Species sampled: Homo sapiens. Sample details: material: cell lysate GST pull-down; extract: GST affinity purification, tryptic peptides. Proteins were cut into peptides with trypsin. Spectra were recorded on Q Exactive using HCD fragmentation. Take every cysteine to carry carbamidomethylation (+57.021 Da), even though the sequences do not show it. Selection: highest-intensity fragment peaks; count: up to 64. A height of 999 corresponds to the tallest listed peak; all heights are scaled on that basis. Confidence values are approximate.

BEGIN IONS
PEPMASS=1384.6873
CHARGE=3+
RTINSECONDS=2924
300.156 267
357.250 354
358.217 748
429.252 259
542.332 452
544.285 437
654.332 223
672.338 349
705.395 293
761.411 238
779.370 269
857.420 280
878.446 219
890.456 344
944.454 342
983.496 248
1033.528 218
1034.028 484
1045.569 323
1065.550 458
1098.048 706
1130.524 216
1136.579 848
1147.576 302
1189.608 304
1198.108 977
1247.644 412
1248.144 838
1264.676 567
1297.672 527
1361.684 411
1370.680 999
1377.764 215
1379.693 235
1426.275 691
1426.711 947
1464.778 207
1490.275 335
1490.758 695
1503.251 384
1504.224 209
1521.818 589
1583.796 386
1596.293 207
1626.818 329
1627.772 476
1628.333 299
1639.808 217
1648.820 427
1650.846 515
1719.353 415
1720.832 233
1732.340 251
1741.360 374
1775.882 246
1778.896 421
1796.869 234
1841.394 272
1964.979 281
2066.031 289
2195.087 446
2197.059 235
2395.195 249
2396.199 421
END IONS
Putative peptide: MLLADQGQSWK[Carbamyl]EEVVTVETWQEGSLKASCLYGQLPK
Assignment confidence: 0.90
Alternative assignments: none in contention
Modifications: carbamylation on K11 | Share of listed intensity explained: 62% | Cleavages seen: 25 of 35 | Protein match: Glutathione S-transferase P (GSTP1, P09211) | Location: 20-55 | Organism: Homo sapiens | Neutral mass: 4151.040 Da
Peak assignments: internal-LAD at 300.16, y3 at 357.25, b3 at 358.22, b4 at 429.25, y5 at 542.33, b5 at 544.29, b6-H2O at 654.33, b6 at 672.34, y6 at 705.40, y14(2+) at 761.41, b8 at 857.42, b9 at 944.45, y18(2+) at 1033.53, y18(2+) M+1 at 1034.03, y9 at 1065.55, y19(2+) at 1098.05, b10 at 1130.52, y10 at 1136.58, y20(2+) at 1147.58, y21-NH3(2+) at 1189.61, y21(2+) at 1198.11, y22(2+) at 1247.64, y22(2+) M+1 at 1248.14, y11 at 1264.68, y24(2+) at 1361.68, y12 at 1377.76, y13 at 1464.78, y26-NH3(2+) at 1503.25, y14 at 1521.82, y27-NH3(2+) at 1596.29, y28-NH3(2+) at 1639.81, y15 at 1650.85, y30-NH3(2+) at 1732.34, y16 at 1778.90, b31-H2O(2+) at 1796.87, y17 at 1964.98, y18 at 2066.03, y19 at 2195.09, y21 at 2395.20, y21 M+1 at 2396.20